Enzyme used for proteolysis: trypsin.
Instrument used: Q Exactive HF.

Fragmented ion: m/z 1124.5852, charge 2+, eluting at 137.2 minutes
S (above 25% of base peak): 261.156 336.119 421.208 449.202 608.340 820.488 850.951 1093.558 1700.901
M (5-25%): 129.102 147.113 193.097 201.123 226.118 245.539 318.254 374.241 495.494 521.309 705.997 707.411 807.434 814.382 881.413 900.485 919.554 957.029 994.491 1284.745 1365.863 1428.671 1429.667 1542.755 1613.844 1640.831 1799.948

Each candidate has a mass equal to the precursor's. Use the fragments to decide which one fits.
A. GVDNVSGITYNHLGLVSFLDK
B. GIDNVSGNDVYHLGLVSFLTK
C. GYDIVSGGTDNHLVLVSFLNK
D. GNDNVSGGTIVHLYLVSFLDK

Answer: C

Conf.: very strong
Fragment assignments:
* 147.113 = y1
* 261.156 = y2
* 374.241 = y3
* 521.309 = y4
* 608.340 = y5
* 707.411 = y6
* 820.488 = y7
* 919.554 = y8
* 1613.844 = y15
* 807.434 = y15²⁺
* 1700.901 = y16
* 850.951 = y16²⁺
* 1799.948 = y17
* 900.485 = y17²⁺
* 957.029 = y18²⁺
* 336.119 = b3
* 449.202 = b4
* 1428.671 = b14
* 1640.831 = b16
* 129.102 = y1-H2O
* 193.097 = a2
* 421.208 = a4
* 1429.667 = b14 isotope